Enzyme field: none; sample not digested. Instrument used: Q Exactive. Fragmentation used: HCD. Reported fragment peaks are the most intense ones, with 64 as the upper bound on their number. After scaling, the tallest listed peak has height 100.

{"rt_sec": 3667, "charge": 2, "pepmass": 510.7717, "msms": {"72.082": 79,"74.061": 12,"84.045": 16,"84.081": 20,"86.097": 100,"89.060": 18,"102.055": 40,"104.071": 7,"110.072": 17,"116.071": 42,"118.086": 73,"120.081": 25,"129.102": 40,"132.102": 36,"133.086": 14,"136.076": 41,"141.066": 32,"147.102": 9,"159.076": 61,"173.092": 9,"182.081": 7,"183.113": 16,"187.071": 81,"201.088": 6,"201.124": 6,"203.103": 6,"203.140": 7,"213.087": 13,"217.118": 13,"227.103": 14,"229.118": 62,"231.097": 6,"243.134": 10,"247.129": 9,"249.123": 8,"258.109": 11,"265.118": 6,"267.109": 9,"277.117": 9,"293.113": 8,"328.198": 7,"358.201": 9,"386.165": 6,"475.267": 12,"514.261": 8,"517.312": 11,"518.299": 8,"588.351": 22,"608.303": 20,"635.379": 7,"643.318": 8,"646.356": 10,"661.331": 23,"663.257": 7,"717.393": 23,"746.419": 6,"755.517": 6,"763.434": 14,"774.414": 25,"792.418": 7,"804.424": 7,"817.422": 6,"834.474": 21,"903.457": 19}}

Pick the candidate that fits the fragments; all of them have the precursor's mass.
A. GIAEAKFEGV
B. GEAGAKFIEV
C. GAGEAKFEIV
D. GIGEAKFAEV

Chosen: B (GEAGAKFIEV).

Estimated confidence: 99%
Assignments: {"86.097": "immonium L/I", "187.071": "b2", "72.082": "immonium V", "118.086": "y1", "229.118": "y2-H2O", "159.076": "a2", "102.055": "immonium E", "120.081": "immonium F", "774.414": "b8", "661.331": "b7", "834.474": "y8", "84.081": "immonium K-NH3", "903.457": "b9", "84.045": "immonium E-H2O", "763.434": "y7", "258.109": "b3", "243.134": "int. IE", "247.129": "y2", "173.092": "int. EA-CO", "249.123": "b6-NH3²⁺", "518.299": "int. KFIE", "514.261": "b6", "643.318": "b7-H2O", "328.198": "int. AGAK", "635.379": "y5", "386.165": "b5", "201.088": "int. EA", "746.419": "a8"}